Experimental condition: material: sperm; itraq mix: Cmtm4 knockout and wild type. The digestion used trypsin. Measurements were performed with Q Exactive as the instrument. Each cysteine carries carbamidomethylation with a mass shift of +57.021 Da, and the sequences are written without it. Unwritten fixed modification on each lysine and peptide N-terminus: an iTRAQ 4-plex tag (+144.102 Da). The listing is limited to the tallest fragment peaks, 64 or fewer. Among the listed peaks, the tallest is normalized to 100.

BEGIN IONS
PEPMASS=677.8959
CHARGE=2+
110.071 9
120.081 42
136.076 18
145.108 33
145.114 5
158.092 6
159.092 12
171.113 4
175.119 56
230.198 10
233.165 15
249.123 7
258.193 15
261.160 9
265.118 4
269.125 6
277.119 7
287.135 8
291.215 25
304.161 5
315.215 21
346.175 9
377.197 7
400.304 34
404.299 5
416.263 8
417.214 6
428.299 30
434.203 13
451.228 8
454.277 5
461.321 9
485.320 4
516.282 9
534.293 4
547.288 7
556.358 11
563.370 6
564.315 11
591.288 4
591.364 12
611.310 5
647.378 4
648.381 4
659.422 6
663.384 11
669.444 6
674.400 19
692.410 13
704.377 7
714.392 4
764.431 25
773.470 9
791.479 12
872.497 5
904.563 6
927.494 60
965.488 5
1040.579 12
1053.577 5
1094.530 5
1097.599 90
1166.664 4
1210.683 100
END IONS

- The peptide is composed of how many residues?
  10 residues.

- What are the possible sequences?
  LGIYTVLFER [0.99]

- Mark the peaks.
  120.081 imm F
136.076 imm Y
145.108 cleaved tag
158.092 y1-NH3
171.113 GI internal
175.119 y1
230.198 a1
233.165 LF-CO internal
249.123 FE-CO internal
258.193 b1
261.160 LF internal
265.118 YT internal
277.119 FE internal
287.135 y2-NH3
304.161 y2
315.215 b2
400.304 a3
428.299 b3
434.203 y3-NH3
451.228 y3
547.288 y4-NH3
563.370 a4
564.315 y4
591.364 b4
663.384 y5
674.400 b5-H2O
692.410 b5
764.431 y6
773.470 b6-H2O
791.479 b6
904.563 b7
927.494 y7
1040.579 y8
1097.599 y9

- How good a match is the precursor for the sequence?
  The theoretical value, m/z 677.8962, yields a relative error of -0.4 ppm.